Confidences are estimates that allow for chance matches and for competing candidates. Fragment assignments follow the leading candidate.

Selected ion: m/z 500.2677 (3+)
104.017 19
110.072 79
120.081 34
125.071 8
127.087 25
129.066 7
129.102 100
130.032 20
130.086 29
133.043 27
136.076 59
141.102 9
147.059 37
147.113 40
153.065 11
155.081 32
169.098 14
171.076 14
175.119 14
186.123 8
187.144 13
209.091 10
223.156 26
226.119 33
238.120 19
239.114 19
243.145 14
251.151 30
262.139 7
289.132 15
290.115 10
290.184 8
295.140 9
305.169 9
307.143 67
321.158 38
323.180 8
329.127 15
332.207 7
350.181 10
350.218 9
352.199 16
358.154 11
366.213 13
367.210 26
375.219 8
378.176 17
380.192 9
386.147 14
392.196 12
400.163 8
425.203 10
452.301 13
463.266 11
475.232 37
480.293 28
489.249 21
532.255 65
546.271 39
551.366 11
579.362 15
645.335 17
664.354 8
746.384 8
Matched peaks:
- y1 +K, 147.113
- y2 +C(+57.02), 307.143
- y3 +A, 378.176
- y4 +P, 475.232
- y4²⁺, 238.120
- y5 +G, 532.255
- y6 +L, 645.335
- y7 +T, 746.384
- b3 +KTH, 367.210
- b4 +I, 480.293
- b5 +V, 579.362
- b5²⁺, 290.184
- y1-H2O, 129.102
- y1-NH3, 130.086
- y2-H2O, 289.132
- y2-NH3, 290.115
- b3-NH3, 350.181
- b4-NH3, 463.266
- a4, 452.301
- a5, 551.366
- internal-GPA, 226.119
- internal-PAC(+57.02), 329.127
- internal-HIV, 350.218
- internal-THI, 352.199
- internal-GPAC(+57.02), 386.147
- H immonium, 110.072
- C(cam) immonium, 133.043
Putative peptide: KTHIVC(+71.04)TLGPAC(+57.02)K, 0.90
Modifications: propionamide on C6 and carbamidomethylation on C12
Intensity explained: 53%
Bonds covered: 10 of 12
Species: Plasmodium falciparum
Measured neutral mass: 1497.781 Da
Residues the ladder does not order: K1-H3

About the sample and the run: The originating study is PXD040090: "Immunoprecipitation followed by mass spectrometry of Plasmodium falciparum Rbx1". The analysed material came from Plasmodium falciparum 3D7. Sample conditions: genotype: episomal PfRbx1-myc expression; treatment: Myc-Trap immunoprecipitation; extract: anti-Myc immunoprecipitate eluate. Proteolytic enzyme: trypsin. Measured on Q Exactive HF (HCD).